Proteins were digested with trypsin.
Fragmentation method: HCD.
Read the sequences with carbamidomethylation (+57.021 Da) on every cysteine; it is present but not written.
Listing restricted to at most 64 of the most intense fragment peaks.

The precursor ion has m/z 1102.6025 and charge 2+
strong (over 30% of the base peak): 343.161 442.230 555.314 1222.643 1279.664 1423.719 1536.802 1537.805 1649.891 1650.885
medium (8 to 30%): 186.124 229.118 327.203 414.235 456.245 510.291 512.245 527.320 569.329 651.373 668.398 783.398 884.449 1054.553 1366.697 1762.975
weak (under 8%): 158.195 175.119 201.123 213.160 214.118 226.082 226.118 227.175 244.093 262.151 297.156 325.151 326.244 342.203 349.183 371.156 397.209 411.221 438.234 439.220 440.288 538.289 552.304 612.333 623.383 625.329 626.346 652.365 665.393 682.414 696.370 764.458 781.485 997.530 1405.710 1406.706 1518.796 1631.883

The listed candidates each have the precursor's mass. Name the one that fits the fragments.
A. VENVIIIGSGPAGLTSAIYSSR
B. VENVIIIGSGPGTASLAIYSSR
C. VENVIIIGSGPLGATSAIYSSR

(A)
Looking at matched b and y ions, we get 23 for A, 19 for B and 21 for C.

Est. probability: 0.99
Assigned peaks: 175.119: y1+ | 262.151: y2+ | 349.183: y3+ | 512.245: y4+ | 625.329: y5+ | 696.370: y6+ | 783.398: y7+ | 884.449: y8+ | 997.530: y9+ | 1054.553: y10+ | 1222.643: y12+ | 1279.664: y13+ | 1366.697: y14+ | 1423.719: y15+ | 1536.802: y16+ | 1649.891: y17+ | 1762.975: y18+ | 229.118: b2+ | 343.161: b3+ | 442.230: b4+ | 555.314: b5+ | 668.398: b6+ | 781.485: b7+ | 1405.710: y15-H2O+ | 1518.796: y16-H2O+ | 1631.883: y17-H2O+ | 325.151: b3-H2O+ | 538.289: b5-NH3+ | 651.373: b6-NH3+ | 764.458: b7-NH3+ | 201.123: a2+ | 414.235: a4+ | 527.320: a5+ | 186.124: NV-CO internal | 213.160: VI internal | 214.118: NV internal | 226.082: EN-H2O internal | 226.118: GPA internal | 227.175: II internal | 244.093: EN internal | 326.244: VII internal | 327.203: NVI internal | 440.288: NVII internal | 456.245: ENVI internal | 1406.706: y15-H2O+ isotope | 1537.805: y16+ isotope | 1650.885: y17+ isotope